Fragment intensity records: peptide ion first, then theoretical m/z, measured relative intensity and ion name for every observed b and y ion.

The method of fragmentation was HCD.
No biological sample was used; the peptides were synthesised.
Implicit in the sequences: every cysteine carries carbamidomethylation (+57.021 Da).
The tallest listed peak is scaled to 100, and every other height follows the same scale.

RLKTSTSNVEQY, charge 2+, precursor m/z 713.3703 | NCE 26
182.081(8) y1
270.192(3) b2
310.140(28) y2
398.287(6) b3
439.182(9) y3
444.749(4) b8^2
494.283(12) b9^2
499.335(3) b4
538.251(2) y4
558.804(32) b10^2
586.367(3) b5
622.833(100) b11^2
687.415(4) b6
739.326(1) y6
774.447(4) b7
888.490(9) b8
987.558(31) b9
1028.453(1) y9
1116.601(53) b10
1244.659(2) b11

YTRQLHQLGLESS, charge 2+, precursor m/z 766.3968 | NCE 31
106.050(3) y1
193.082(6) y2
322.124(6) y3
400.214(11) b6^2
421.219(6) b3
435.209(1) y4
464.243(59) b7^2
492.230(3) y5
520.785(31) b8^2
549.296(100) b9^2
605.314(8) y6
605.838(40) b10^2
662.362(23) b5
670.359(63) b11^2
684.865(2) y12^2
713.875(20) b12^2
733.373(6) y7
799.421(44) b6
870.432(8) y8
927.480(26) b7
1040.564(16) b8
1097.585(6) b9
1210.669(5) b10
1267.675(1) y11
1339.712(2) b11

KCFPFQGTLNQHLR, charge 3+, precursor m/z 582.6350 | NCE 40
175.119(85) y1
213.135(9) y3^2
288.203(40) y2
289.133(24) b2
334.185(7) y5^2
390.727(4) y6^2
425.262(47) y3
436.201(65) b3
533.254(32) b4
553.320(36) y4
655.852(6) y11^2
667.363(100) y5
680.323(24) b5
729.386(6) y12^2
780.448(49) y6
808.381(5) b6
865.403(6) b7
881.495(25) y7
938.517(86) y8
1066.575(29) y9
1213.644(12) y10
1310.696(7) y11

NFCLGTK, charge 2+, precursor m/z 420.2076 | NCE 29
147.113(19) y1
248.160(17) y2
262.119(13) b2
289.652(4) y5^2
305.182(68) y3
363.186(8) y6^2
418.266(72) y4
422.149(6) b3
578.297(100) y5
725.365(27) y6

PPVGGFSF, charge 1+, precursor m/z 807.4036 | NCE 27
195.113(10) b2
253.118(4) y2
294.181(48) b3
351.203(20) b4
408.224(21) b5
514.230(5) y5
555.293(63) b6
613.298(4) y6
642.325(42) b7
710.351(100) y7

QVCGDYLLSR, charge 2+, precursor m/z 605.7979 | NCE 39
175.119(45) y1
228.134(11) b2
262.151(38) y2
375.235(40) y3
388.165(2) b3
488.319(36) y4
651.382(100) y5
766.409(21) y6
823.431(63) y7
983.461(89) y8
1082.530(7) y9

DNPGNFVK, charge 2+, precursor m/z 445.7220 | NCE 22
147.113(5) y1
230.077(35) b2
246.181(2) y2
331.187(75) y6^2
388.208(2) y7^2
393.250(2) y3
507.293(2) y4
564.314(9) y5
661.367(100) y6

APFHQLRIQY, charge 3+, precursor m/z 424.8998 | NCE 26
169.097(7) b2
182.081(26) y1
227.116(1) b4^2
291.145(1) b5^2
310.140(2) y2
410.737(2) y6^2
425.738(10) b7^2
453.224(3) b4
479.267(32) y7^2
482.280(6) b8^2
546.309(44) b9^2
552.801(50) y8^2
579.325(8) y4
601.327(100) y9^2
692.409(9) y5
820.468(16) y6
957.526(5) y7